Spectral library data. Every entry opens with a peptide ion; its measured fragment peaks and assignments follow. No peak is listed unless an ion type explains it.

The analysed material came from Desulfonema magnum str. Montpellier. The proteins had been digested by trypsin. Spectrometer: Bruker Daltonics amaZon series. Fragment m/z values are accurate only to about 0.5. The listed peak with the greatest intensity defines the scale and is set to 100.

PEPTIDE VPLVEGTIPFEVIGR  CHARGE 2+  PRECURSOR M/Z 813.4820
381.4	10	a4+
409.3	22	b4+ or y7++
444.4	9	y4+
538.4	24	b5+
595.4	22	b6+
678.4	17	b7-H2O+
715.6	12	y13++
720.4	14	y6+
781.5	10	a8+
791.5	100	b8-H2O+
804.5	86	precursor-H2O++
809.5	26	b8+
817.5	14	y7+
930.6	38	y8+
1025.6	6	a10+
1031.7	12	y9+
1070.7	5	y10-H2O+
1088.7	43	y10+
1089.6	9	y10+ isotope
1217.8	35	y11+
How sure: 99%

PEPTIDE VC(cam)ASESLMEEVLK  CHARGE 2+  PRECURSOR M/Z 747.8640
260.0	38	b2+ or y2+
359.2	21	y3+
488.3	51	y4+
529.3	11	b5-H2O+
547.2	15	b5+
600.4	5	y5-NH3+
617.4	45	y5+
698.4	16	y12++
729.3	18	b7-H2O+
739.1	85	precursor-H2O++
860.2	6	b8-H2O+
861.5	22	y7+
878.4	13	b8+
930.6	4	y8-H2O+
948.6	85	y8+
979.4	4	a9+
989.4	4	b9-H2O+
1007.3	6	b9+
1008.3	3	b9+ isotope
1077.6	11	y9+
1136.5	6	b10+
1137.7	4	b10+ isotope
1164.8	8	y10+
1218.7	4	y11-NH3+
1235.7	100	y11+
1330.5	17	b12-H2O+
1348.7	28	b12+
How sure: 99%

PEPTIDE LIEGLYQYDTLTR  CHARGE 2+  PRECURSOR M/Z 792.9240
276.1	24	y2+
526.6	21	b5+
605.2	47	y5+
679.9	100	y11++
689.5	59	b6+
736.4	40	y12++
768.5	32	y6+
783.9	98	precursor-H2O++
879.6	14	y7-NH3+
896.5	99	y7+
1059.7	66	y8+
1095.5	12	b9+
1229.8	57	y10+
1291.8	15	b11-H2O+
1358.8	36	y11+
1359.8	15	y11+ isotope
How sure: 99%

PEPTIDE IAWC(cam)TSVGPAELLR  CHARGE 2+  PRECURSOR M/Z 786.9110
175.2	4	y1+
288.3	3	y2+
401.3	7	y3+
531.3	3	b4+
691.3	2	a6+
694.7	27	y12++
698.5	41	y6+
719.3	3	b6+
755.5	100	y7+
800.4	14	b7-H2O+
818.4	28	b7+
854.5	22	y8+
857.4	9	b8-H2O+
875.5	12	b8+
941.5	21	y9+
1042.7	11	y10+
1154.5	2	b11-H2O+
How sure: 99%

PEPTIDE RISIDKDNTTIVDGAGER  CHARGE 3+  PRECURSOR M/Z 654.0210
470.4	13	b4+
472.2	16	y5-NH3+ or b8++
489.2	75	y5+
522.2	19	b9++
557.9	9	y11-H2O++
563.8	35	b10-H2O++
566.8	7	y11++
604.4	63	y6+
620.6	37	b11-H2O++
629.2	36	b11++
648.2	100	precursor-H2O+++
670.3	12	b12-NH3++ or b12-H2O++
688.8	8	y13++
703.3	50	y7+
800.9	19	b15++
816.5	28	y8+
828.6	15	b7+
893.4	17	b17++ or y17-H2O++
902.4	10	y17++
917.6	14	y9+
1471.8	58	b13+
How sure: 99%

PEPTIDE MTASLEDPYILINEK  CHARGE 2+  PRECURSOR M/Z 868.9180
373.2	9	b4-H2O+ or y3-NH3+
390.3	75	y3+
486.3	12	b5-H2O+ or y4-NH3+
503.3	46	y4+
615.3	11	b6-H2O+
616.4	96	y5+
633.3	19	b6+
729.5	25	y6+
748.4	60	b7+
803.4	5	y14++
892.5	6	y7+
989.7	100	y8+
1008.5	20	b9+
1216.6	14	b11-H2O+ or y10-NH3+
1233.8	90	y10+
1346.8	59	y11+
1433.9	4	y12+
1435.0	3	y12+ isotope
How sure: 99%